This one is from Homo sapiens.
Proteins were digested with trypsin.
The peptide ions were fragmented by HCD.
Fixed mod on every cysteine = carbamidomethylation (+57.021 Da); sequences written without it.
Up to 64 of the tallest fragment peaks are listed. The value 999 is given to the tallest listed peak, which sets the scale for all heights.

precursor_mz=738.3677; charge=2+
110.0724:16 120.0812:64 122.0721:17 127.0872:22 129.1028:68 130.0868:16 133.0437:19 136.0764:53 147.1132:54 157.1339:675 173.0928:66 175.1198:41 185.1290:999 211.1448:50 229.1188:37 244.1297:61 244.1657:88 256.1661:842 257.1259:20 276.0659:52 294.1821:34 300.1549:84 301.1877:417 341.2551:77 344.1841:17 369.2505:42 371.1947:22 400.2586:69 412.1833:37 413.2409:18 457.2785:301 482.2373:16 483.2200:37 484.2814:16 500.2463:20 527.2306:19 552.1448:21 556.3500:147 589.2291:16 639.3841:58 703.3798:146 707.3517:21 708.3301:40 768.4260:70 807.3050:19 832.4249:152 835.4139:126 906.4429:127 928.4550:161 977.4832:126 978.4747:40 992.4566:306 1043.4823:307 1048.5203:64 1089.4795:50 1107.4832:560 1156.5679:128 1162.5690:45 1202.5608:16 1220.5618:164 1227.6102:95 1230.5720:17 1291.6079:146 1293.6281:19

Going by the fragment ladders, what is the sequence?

For precursor m/z 738.3677 and charge 2+: neutral mass 1474.721 Da.

y fragments, read from the C-terminus, starting with one water and one proton (19.018):
y1 147.1132: +128.0954 = K
y2 244.1657: +97.0525 = P
y3 301.1877: +57.0220 = G
y4 400.2586: +99.0709 = V
y5 457.2785: +57.0199 = G
y6 556.3500: +99.0715 = V
y7 703.3798: +147.0298 = M(+15.99)
y8 832.4249: +129.0451 = E
y9 992.4566: +160.0317 = C(+57.02)
y10 1107.4832: +115.0266 = D
y11 1220.5618: +113.0786 = L/I
y12 1291.6079: +71.0461 = A
Subtract the last y ion from the whole peptide (MH+): 184.12 = a gap consistent with A + L/I

The b ions, taken from the N-terminus, build up from a proton (1.007):
b2 185.1290: +184.1217 = a gap consistent with A + L/I
b3 256.1661: +71.0371 = A
b4 369.2505: +113.0844 = L/I
b5 484.2814: +115.0309 = D

Reading, N- to C-terminus: [184.1217 Da]ALDCEM(+15.99)VGVGPK (unresolved stretches are given as masses). I and L are not distinguished.

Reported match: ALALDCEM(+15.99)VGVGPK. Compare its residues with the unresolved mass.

184.1217 = AL (calculated 184.121)
Calculated mass 1474.716 Da; observed 1474.721 Da.

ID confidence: 99%
Marked peaks: {"129.1028": "y1-H2O+", "130.0868": "y1-NH3+", "133.0437": "immonium C(cam)", "147.1132": "y1+", "157.1339": "a2+", "185.1290": "b2+", "229.1188": "LD internal", "244.1657": "y2+", "256.1661": "b3+", "276.0659": "DC internal", "300.1549": "ALD internal", "301.1877": "y3+", "341.2551": "a4+", "369.2505": "b4+", "400.2586": "y4+", "413.2409": "LALD internal", "457.2785": "y5+", "484.2814": "b5+", "552.1448": "DCEM(+15.99) internal", "556.3500": "y6+", "639.3841": "y7-CH4SO+", "703.3798": "y7+", "768.4260": "y8-CH4SO+", "832.4249": "y8+", "928.4550": "y9-CH4SO+", "992.4566": "y9+", "1043.4823": "y10-CH4SO+", "1089.4795": "y10-H2O+", "1107.4832": "y10+", "1156.5679": "y11-CH4SO+", "1202.5608": "y11-H2O+", "1220.5618": "y11+", "1227.6102": "y12-CH4SO+", "1291.6079": "y12+"}